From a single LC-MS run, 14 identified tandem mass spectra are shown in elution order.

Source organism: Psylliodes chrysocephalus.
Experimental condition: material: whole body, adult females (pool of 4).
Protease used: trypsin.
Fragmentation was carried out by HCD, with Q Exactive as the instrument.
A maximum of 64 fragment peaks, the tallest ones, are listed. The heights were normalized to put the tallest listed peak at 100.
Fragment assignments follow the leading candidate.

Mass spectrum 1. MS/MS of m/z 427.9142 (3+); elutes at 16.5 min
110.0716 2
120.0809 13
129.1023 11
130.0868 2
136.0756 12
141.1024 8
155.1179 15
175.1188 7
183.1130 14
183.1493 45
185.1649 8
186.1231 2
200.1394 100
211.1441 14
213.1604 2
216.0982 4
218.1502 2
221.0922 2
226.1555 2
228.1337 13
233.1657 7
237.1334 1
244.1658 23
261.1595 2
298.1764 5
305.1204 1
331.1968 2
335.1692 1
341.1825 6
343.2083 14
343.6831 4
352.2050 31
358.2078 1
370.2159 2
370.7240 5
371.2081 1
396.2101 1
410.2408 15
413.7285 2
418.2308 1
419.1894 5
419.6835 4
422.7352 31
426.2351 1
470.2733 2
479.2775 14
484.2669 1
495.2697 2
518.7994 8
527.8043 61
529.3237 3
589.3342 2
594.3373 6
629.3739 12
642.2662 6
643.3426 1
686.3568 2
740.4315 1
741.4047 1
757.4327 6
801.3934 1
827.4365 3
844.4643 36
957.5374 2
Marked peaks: 175.1188: y1 +R, 343.2083: y3 +PA, 629.3739: y6 +TGK, 757.4327: y7 +Q, 844.4643: y8 +S, 422.7352: y8++, 479.2775: y9++ +I, 527.8043: y10++ +P, 352.2050: y10+++, 228.1337: b2 +NI, 370.2159: y7-H2O++, 827.4365: y8-NH3, 413.7285: y8-H2O++, 200.1394: a2, 183.1493: int. IP-CO, 186.1231: int. GK, 211.1441: int. IP, 216.0982: int. SQ, 226.1555: int. KP, 298.1764: int. PIS, 426.2351: int. PISQ
Peptide: NIPISQTGKPAR, very high
Modified residues: none; Error: +0.5 ppm; Explained intensity: 66%

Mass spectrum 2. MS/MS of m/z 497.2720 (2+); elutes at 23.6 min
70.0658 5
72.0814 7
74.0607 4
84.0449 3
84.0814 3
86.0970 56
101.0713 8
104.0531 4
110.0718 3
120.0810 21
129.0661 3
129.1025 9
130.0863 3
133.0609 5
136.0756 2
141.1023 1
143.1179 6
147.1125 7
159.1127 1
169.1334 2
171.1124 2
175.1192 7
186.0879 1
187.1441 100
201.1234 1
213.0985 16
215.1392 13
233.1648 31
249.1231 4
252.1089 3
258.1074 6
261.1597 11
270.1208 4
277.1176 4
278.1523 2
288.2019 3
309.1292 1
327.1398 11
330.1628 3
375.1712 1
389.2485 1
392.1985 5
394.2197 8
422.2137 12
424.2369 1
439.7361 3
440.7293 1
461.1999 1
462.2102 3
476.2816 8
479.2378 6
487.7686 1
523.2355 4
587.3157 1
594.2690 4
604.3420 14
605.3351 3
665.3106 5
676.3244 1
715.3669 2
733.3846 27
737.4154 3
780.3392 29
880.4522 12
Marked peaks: 175.1192: y1 +R, 288.2019: y2 +I, 389.2485: y3 +T, 476.2816: y4 +S, 604.3420: y5 +Q, 733.3846: y6 +E, 880.4522: y7 +F, 440.7293: y7++, 261.1597: b2 +IF, 587.3157: y5-NH3, 715.3669: y6-H2O, 233.1648: a2, 74.0607: imm T, 84.0449: imm E-H2O, 86.0970: imm L/I, 101.0713: imm Q, 120.0810: imm F
Peptide: IFEQSTIR, high; alternatively LFKSQENK, very low
Modified residues: none; Error: +0.4 ppm; Explained intensity: 40%
Likely interfering peptide: TIDAAMNMK (2+), giving 147.1125: y1, 215.1392: b2, 278.1523: y2, 392.1985: y3, 523.2355: y4, 665.3106: y6, 780.3392: y7

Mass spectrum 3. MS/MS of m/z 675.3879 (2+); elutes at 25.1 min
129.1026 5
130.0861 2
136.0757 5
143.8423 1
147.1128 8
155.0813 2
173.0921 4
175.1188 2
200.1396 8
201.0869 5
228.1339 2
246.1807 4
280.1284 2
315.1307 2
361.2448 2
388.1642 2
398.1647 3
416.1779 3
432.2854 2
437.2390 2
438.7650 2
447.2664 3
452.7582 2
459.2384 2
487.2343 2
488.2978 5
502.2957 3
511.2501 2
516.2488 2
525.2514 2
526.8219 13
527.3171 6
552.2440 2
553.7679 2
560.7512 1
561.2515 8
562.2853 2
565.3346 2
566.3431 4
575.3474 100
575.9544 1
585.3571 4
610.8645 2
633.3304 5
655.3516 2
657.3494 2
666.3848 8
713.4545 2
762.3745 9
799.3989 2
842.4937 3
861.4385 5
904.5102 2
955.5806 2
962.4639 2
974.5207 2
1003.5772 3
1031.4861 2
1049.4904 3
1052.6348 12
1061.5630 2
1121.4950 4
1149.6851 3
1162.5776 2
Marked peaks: 147.1128: y1 +K, 246.1807: y2 +V, 585.3571: y5 +PEI, 713.4545: y6 +K, 842.4937: y7 +E, 955.5806: y8 +L, 1052.6348: y9 +P, 526.8219: y9++, 1149.6851: y10 +P, 575.3474: y10++, 610.8645: y11++ +A, 201.0869: b2 +EA, 129.1026: y1-H2O, 130.0861: y1-NH3, 566.3431: y10-H2O++, 280.1284: b3-H2O, 173.0921: a2, 666.3848: prec-H2O++, 437.2390: int. PPLE, 565.3346: int. PPLEK
Peptide: EAPPLEKPEIVK, very high
Modified residues: none; Error: +0.8 ppm; Explained intensity: 60%

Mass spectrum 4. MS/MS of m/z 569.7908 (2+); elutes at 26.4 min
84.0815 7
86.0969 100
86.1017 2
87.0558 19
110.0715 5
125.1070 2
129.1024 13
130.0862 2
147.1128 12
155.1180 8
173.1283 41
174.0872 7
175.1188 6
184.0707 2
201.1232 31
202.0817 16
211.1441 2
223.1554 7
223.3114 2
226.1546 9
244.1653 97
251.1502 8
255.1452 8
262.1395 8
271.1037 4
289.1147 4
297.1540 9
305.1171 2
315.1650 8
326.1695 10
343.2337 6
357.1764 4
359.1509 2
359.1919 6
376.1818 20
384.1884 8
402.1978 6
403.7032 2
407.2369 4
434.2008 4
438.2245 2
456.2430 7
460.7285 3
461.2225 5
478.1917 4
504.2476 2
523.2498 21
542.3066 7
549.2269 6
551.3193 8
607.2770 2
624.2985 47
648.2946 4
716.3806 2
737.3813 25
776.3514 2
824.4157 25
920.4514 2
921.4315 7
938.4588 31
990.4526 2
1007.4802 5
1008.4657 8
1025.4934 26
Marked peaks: 147.1128: y1 +K, 262.1395: y2 +D, 376.1818: y3 +N, 523.2498: y4 +F, 624.2985: y5 +T, 737.3813: y6 +L, 824.4157: y7 +S, 938.4588: y8 +N, 1025.4934: y9 +S, 201.1232: b2 +LS, 315.1650: b3 +N, 402.1978: b4 +S, 129.1024: y1-H2O, 130.0862: y1-NH3, 607.2770: y5-NH3, 403.7032: y7-H2O++, 920.4514: y8-H2O, 921.4315: y8-NH3, 460.7285: y8-H2O++, 461.2225: y8-NH3++, 1007.4802: y9-H2O, 1008.4657: y9-NH3, 504.2476: y9-H2O++, 297.1540: b3-H2O, 384.1884: b4-H2O, 173.1283: a2, 174.0872: int. SN-CO, 184.0707: int. SN-H2O, 202.0817: int. SN, 271.1037: int. SNS-H2O, 289.1147: int. SNS, 478.1917: int. TFND, 84.0815: imm K-NH3, 86.0969: imm L/I, 87.0558: imm N
Peptide: LSNSLTFNDK, very high
Modified residues: none; Error: +0.4 ppm; Explained intensity: 69%
Likely interfering peptide: KTC(cam)AAIALTQVDSGDR (3+), giving 175.1188: y1, 434.2008: y4, 549.2269: y5, 648.2946: y6, 716.3806: b7, 776.3514: y7

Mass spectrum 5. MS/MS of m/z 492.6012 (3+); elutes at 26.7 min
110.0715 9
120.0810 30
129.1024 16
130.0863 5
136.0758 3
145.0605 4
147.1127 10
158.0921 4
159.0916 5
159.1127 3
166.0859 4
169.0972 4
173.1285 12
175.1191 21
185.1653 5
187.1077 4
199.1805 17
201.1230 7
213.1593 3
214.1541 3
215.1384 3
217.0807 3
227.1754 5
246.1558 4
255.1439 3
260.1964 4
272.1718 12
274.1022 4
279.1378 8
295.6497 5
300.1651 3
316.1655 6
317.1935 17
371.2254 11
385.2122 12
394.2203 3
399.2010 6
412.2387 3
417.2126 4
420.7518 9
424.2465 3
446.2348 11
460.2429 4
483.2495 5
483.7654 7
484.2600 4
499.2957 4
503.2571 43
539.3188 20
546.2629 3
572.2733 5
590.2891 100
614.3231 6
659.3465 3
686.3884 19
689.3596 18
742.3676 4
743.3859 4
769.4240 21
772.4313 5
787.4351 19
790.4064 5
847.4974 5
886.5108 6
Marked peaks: 175.1191: y1 +R, 246.1558: y2 +A, 317.1935: y3 +A, 446.2348: y4 +E, 503.2571: y5 +G, 590.2891: y6 +S, 295.6497: y6++, 689.3596: y7 +V, 790.4064: y8 +T, 371.2254: b3 +KLE, 539.3188: b5 +PA, 686.3884: b6 +F, 787.4351: b7 +T, 394.2203: b7++, 886.5108: b8 +V, 158.0921: y1-NH3, 300.1651: y3-NH3, 572.2733: y6-H2O, 769.4240: b7-H2O, 385.2122: b7-H2O++, 145.0605: int. SG, 159.1127: int. VS-CO, 169.0972: int. PA, 173.1285: int. TV-CO, 187.1077: int. VS, 201.1230: int. TV, 274.1022: int. SGE, 316.1655: int. PAF, 417.2126: int. PAFT, 120.0810: imm F
Peptide: KLEPAFTVSGEAAR, very high
Modified residues: none; Error: +2.6 ppm; Explained intensity: 69%

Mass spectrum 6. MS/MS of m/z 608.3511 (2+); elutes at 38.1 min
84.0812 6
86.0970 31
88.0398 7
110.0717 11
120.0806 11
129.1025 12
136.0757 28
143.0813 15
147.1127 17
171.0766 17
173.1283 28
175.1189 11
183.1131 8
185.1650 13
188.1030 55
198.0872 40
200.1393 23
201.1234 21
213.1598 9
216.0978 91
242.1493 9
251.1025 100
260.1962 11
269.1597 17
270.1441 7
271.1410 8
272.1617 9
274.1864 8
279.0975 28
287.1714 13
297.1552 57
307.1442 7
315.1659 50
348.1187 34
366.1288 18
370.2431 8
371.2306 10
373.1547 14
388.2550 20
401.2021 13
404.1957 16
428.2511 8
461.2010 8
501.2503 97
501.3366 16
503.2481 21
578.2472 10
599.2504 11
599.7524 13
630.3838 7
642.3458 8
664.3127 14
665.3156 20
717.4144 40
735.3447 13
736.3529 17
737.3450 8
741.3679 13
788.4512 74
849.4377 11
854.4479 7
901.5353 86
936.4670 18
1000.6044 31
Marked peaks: 147.1127: y1 +K, 260.1962: y2 +L, 388.2550: y3 +Q, 501.3366: y4 +I, 630.3838: y5 +E, 717.4144: y6 +S, 788.4512: y7 +A, 901.5353: y8 +L, 1000.6044: y9 +V, 216.0978: b2 +NT, 315.1659: b3 +V, 428.2511: b4 +L, 129.1025: y1-H2O, 370.2431: y3-H2O, 371.2306: y3-NH3, 198.0872: b2-H2O, 297.1552: b3-H2O, 188.1030: a2, 287.1714: a3, 173.1283: int. TV-CO, 183.1131: int. TV-H2O, 185.1650: int. VL-CO, 201.1234: int. TV, 213.1598: int. VL, 242.1493: int. IQ, 272.1617: int. LAS, 401.2021: int. LASE, 84.0812: imm K-NH3, 86.0970: imm L/I
Peptide: NTVLASEIQLK, very high
Modified residues: none; Error: +0.5 ppm; Explained intensity: 54%
Likely interfering peptide: DYSLAYPPC(cam)K (2+), giving 279.0975: b2, 307.1442: y2, 366.1288: b3, 404.1957: y3, 501.2503: y4, 664.3127: y5, 735.3447: y6

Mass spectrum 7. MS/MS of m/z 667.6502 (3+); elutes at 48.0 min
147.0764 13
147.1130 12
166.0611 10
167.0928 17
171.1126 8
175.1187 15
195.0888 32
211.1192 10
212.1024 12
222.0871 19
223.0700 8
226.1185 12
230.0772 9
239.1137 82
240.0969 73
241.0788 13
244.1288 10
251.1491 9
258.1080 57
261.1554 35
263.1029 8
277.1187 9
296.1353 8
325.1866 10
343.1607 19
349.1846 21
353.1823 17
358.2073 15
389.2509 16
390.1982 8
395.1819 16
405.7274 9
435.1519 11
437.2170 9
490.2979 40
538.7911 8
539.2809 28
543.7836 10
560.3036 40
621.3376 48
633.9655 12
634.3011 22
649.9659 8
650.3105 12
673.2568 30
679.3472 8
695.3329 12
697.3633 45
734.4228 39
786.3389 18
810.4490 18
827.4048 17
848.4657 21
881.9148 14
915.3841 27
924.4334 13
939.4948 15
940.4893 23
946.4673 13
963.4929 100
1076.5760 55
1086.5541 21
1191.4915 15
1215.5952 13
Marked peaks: 147.1130: y1 +K, 261.1554: y2 +N, 390.1982: y3 +E, 560.3036: y5 +GL, 697.3633: y6 +H, 349.1846: y6++, 810.4490: y7 +I, 405.7274: y7++, 939.4948: y8 +E, 1086.5541: y9 +F, 543.7836: y9++, 1215.5952: y10 +E, 881.9148: y15++, 633.9655: y16+++ +H, 239.1137: b2 +TH, 296.1353: b3 +G, 673.2568: b6 +DFD, 786.3389: b7 +L, 915.3841: b8 +E, 1191.4915: b10 +FE, 244.1288: y2-NH3, 679.3472: y6-H2O, 211.1192: a2, 435.1519: int. GDFD, 437.2170: int. EIHG, 634.3011: y16+++ M+1
Peptide: THGDFDLEFEIHGLENK, very high
Modified residues: none; Error: +0.6 ppm; Explained intensity: 38%

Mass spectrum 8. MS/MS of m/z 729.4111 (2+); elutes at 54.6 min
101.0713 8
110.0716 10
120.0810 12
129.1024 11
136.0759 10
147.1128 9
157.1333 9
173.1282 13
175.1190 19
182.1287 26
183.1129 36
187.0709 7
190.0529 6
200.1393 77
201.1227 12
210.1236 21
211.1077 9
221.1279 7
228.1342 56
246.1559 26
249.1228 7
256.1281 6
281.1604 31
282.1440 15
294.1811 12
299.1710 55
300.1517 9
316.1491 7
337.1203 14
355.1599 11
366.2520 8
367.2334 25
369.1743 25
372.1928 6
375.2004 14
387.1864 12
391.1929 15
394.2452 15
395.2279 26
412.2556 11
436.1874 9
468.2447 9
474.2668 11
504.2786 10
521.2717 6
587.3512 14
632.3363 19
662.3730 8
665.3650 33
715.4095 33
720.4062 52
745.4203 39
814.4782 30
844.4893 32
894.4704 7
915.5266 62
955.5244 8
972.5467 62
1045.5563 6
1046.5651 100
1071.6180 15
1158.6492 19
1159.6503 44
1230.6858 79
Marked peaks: 175.1190: y1 +R, 246.1559: y2 +A, 375.2004: y3 +E, 474.2668: y4 +V, 587.3512: y5 +L, 715.4095: y6 +Q, 814.4782: y7 +V, 915.5266: y8 +T, 1046.5651: y9 +M, 1159.6503: y10 +I, 1230.6858: y11 +A, 228.1342: b2 +QV, 299.1710: b3 +A, 412.2556: b4 +I, 210.1236: b2-H2O, 211.1077: b2-NH3, 281.1604: b3-H2O, 282.1440: b3-NH3, 394.2452: b4-H2O, 395.2279: b4-NH3, 101.0713: a1, 200.1393: a2, 720.4062: prec-H2O++, 173.1282: int. TV-CO, 183.1129: int. TV-H2O, 201.1227: int. TV
Peptide: QVAIMTVQLVEAR, very high
Modified residues: none; Error: +0.3 ppm; Explained intensity: 61%

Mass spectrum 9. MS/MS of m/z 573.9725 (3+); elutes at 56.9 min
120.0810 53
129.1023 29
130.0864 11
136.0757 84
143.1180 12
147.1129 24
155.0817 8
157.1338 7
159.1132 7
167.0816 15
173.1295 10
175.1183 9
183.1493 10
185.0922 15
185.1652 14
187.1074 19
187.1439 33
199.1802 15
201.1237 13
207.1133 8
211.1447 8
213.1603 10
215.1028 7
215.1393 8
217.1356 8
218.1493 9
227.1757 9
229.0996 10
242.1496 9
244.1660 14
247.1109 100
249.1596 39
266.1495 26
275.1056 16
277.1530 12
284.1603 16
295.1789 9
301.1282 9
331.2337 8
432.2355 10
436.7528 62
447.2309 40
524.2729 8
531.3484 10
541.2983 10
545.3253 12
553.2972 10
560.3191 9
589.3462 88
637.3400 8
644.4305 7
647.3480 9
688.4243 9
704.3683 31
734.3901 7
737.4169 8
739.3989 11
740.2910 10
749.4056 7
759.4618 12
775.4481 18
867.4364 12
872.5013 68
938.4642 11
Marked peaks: 175.1183: y1 +R, 447.2309: y5, 560.3191: y6 +L, 647.3480: y7 +S, 704.3683: y8 +G, 867.4364: y9 +Y, 938.4642: y10 +A, 541.2983: b5, 524.2729: b5-NH3, 136.0757: imm Y
Peptide: QEGILLQAYGSLGGTGR, very high
Modified residues: none; Error: +0.3 ppm; Explained intensity: 18%

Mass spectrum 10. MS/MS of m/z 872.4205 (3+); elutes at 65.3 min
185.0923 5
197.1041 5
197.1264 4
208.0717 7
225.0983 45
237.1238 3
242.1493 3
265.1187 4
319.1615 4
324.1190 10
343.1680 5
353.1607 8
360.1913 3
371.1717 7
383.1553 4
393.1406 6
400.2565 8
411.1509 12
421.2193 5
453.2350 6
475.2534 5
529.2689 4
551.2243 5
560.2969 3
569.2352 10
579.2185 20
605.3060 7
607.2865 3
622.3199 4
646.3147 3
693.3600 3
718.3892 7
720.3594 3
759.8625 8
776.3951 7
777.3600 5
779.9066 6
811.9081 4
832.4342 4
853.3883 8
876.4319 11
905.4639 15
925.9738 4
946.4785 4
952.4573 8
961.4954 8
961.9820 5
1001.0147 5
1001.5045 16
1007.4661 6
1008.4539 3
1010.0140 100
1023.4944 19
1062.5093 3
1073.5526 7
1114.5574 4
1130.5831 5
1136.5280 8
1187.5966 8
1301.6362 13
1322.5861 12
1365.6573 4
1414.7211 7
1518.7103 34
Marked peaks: 560.2969: y4, 905.4639: y7 +PTF, 453.2350: y7++, 1073.5526: y9 +PA, 1130.5831: y10 +G, 1187.5966: y11 +G, 1301.6362: y12 +N, 1414.7211: y13 +L, 776.3951: y14++ +H, 811.9081: y15++ +A, 876.4319: y16++ +E, 925.9738: y17++ +V, 961.4954: y18++ +A, 1010.0140: y19++ +P, 324.1190: b3 +(pyro)-QDP, 411.1509: b4 +S, 1001.0147: y19-H2O++, 1001.5045: y19-NH3++, 393.1406: b4-H2O, 579.2185: b5-H2O, 383.1553: a4, 185.0923: int. PS, 353.1607: int. PSW-H2O, 371.1717: int. PSW, 605.3060: int. PAVEAH
Peptide: (pyro)-QDPSWPAVEAHLNGGPAPTFTFHR, very high
Modified residues: cyclisation to pyroglutamate on the N-terminus; Error: +1.7 ppm; Explained intensity: 51%
Likely interfering peptide: SHPVWEMVMNELDR (2+), giving 225.0983: b2, 421.2193: b4, 646.3147: y5, 777.3600: y6, 1007.4661: y8, 1322.5861: y10, 1518.7103: y12

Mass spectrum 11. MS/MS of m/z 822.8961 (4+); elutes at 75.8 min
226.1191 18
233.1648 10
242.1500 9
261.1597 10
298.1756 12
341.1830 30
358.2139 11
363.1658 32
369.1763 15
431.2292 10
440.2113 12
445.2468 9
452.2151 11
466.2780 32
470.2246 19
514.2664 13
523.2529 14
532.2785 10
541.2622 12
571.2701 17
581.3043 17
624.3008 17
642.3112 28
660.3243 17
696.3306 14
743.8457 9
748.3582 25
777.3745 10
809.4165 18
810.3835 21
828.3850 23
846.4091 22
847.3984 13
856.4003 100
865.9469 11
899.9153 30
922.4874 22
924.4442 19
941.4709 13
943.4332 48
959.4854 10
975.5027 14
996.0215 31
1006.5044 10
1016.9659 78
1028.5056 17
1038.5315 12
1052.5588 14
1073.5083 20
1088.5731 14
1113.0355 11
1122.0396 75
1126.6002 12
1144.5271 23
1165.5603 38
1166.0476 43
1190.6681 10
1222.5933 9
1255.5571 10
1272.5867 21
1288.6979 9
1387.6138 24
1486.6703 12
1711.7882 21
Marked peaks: 466.2780: y3 +YRK, 581.3043: y4 +D, 696.3306: y5 +D, 809.4165: y6 +I, 924.4442: y7 +D, 1144.5271: y9 +GY, 1272.5867: y10 +Q, 1387.6138: y11 +D, 1486.6703: y12 +V, 743.8457: y12++, 1711.7882: y14 +PQ, 856.4003: y14++, 571.2701: y14+++, 899.9153: y15++ +S, 943.4332: y16++ +S, 1016.9659: y17++ +F, 1073.5083: y18++ +I, 1122.0396: y19++ +P, 748.3582: y19+++, 1165.5603: y20++ +S, 777.3745: y20+++, 660.3243: b7, 959.4854: b9 +WL, 1255.5571: y10-NH3, 847.3984: y14-H2O++, 1113.0355: y19-H2O++, 369.1763: b4-H2O, 470.2246: b5-H2O, 541.2622: b6-H2O, 642.3112: b7-H2O, 828.3850: b8-H2O, 941.4709: b9-H2O, 1028.5056: b10-H2O, 226.1191: int. PQ, 233.1648: int. IF-CO, 261.1597: int. IF, 298.1756: int. LSP, 358.2139: int. PIF, 440.2113: int. PQVD, 445.2468: int. SPIF, 532.2785: int. PIFSS
Peptide: ETGVTATWLSPIFSSPQVDQGYDIDDYRK, very high
Modified residues: none; Error: -2.1 ppm; Explained intensity: 71%

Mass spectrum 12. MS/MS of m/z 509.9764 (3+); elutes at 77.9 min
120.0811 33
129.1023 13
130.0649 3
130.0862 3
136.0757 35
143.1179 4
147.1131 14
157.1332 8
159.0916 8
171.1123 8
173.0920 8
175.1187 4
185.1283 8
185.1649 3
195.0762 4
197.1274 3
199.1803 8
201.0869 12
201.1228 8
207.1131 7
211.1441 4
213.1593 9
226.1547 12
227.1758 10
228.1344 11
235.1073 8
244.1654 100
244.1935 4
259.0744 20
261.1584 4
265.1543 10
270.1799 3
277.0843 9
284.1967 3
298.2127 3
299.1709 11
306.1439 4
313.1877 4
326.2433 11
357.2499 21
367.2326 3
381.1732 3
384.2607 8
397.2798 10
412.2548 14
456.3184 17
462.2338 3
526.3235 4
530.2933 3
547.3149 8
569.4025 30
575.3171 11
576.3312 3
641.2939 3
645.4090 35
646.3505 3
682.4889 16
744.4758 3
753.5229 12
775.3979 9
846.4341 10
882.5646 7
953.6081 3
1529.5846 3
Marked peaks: 147.1131: y1 +K, 244.1654: y2 +P, 357.2499: y3 +I, 456.3184: y4 +V, 569.4025: y5 +L, 682.4889: y6 +L, 753.5229: y7 +A, 882.5646: y8 +E, 953.6081: y9 +A, 171.1123: b2 +LG, 270.1799: b3 +V, 412.2548: b5 +AA, 575.3171: b6 +Y, 646.3505: b7 +A, 775.3979: b8 +E, 846.4341: b9 +A, 129.1023: y1-H2O, 130.0862: y1-NH3, 226.1547: y2-H2O, 143.1179: a2, 384.2607: a5, 157.1332: int. AL-CO, 173.0920: int. AE-CO, 185.1283: int. AL, 185.1649: int. LV-CO, 199.1803: int. LL-CO, 201.0869: int. AE, 207.1131: int. AY-CO, 211.1441: int. IP, 213.1593: int. LV, 227.1758: int. LL, 228.1344: int. GVA, 235.1073: int. AY, 298.2127: int. ALL, 299.1709: int. GVAA, 306.1439: int. AAY, 326.2433: int. LLV, 397.2798: int. ALLV, 136.0757: imm Y
Peptide: LGVAAYAEALLVIPK, very high
Modified residues: none; Error: +0.1 ppm; Explained intensity: 72%

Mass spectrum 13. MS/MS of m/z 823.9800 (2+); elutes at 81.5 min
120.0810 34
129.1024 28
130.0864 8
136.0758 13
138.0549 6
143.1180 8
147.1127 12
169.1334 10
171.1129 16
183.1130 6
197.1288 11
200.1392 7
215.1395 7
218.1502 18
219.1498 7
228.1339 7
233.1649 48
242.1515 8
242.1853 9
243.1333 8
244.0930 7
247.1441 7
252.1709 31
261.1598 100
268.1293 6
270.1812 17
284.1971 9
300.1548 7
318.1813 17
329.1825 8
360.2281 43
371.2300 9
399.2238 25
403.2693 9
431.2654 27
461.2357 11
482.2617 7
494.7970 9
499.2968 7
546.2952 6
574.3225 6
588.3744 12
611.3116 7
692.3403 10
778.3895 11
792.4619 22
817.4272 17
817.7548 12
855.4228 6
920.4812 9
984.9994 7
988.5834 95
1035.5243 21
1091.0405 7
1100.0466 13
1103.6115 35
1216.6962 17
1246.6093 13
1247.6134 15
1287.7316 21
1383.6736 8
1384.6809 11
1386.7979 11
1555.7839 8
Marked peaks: 147.1127: y1 +K, 588.3744: y5, 792.4619: y7 +GF, 988.5834: y9 +PV, 494.7970: y9++, 1103.6115: y10 +D, 1216.6962: y11 +L, 1287.7316: y12 +A, 1386.7979: y13 +V, 261.1598: b2 +IF, 360.2281: b3 +V, 431.2654: b4 +A, 129.1024: y1-H2O, 130.0864: y1-NH3, 242.1853: y2-H2O, 371.2300: y3-NH3, 233.1649: a2, 403.2693: a4, 143.1180: int. VA-CO, 169.1334: int. PV-CO, 171.1129: int. VA, 197.1288: int. PV, 219.1498: int. FV-CO, 242.1515: int. LQ, 247.1441: int. FV, 284.1971: int. VAL, 300.1548: int. ALD, 318.1813: int. FVA, 329.1825: int. SLQ, 399.2238: int. VALD, 120.0810: imm F
Peptide: IFVALDPVGFSLQLK, very high
Modified residues: none; Error: +0.7 ppm; Explained intensity: 66%

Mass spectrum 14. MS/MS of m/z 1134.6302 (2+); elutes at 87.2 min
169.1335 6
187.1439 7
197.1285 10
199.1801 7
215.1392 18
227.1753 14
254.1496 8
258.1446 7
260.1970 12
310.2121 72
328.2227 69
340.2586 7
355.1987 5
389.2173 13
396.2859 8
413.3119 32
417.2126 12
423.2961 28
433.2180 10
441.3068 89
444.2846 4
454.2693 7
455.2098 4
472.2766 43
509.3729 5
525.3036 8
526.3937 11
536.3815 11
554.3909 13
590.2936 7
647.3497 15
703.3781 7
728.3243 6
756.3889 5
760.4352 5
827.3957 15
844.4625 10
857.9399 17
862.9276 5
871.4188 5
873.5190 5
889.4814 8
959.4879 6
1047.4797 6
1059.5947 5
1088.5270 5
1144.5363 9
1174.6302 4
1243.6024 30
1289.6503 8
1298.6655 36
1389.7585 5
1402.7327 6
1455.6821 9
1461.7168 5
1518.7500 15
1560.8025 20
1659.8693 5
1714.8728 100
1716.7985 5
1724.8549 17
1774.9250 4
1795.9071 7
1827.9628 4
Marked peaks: 260.1970: y2 +LK, 472.2766: y4 +PD, 844.4625: y7 +C(cam)LV, 959.4879: y8 +D, 1088.5270: y9 +E, 1298.6655: y11 +PI, 1461.7168: y12 +Y, 1518.7500: y13 +G, 1714.8728: y15 +PV, 857.9399: y15++, 1827.9628: y16 +I, 215.1392: b2 +LT, 328.2227: b3 +L, 441.3068: b4 +L, 554.3909: b5 +I, 454.2693: y4-H2O, 197.1285: b2-H2O, 310.2121: b3-H2O, 423.2961: b4-H2O, 536.3815: b5-H2O, 187.1439: a2, 413.3119: a4, 526.3937: a5, 199.1801: int. LL-CO, 227.1753: int. LL, 254.1496: int. PVG, 340.2586: int. LLI, 417.2126: int. PVGY, 728.3243: int. PIEDC(cam)L
Peptide: LTLLIPVGYPIEDC(cam)LVPDLK, very high
Modified residues: carbamidomethylation on C14; Error: -1.3 ppm; Explained intensity: 70%
Likely interfering peptide: TLTGVAPFTDDFISVLWQEK (2+), giving 590.2936: y4, 703.3781: y5, 889.4814: y7, 1724.8549: y14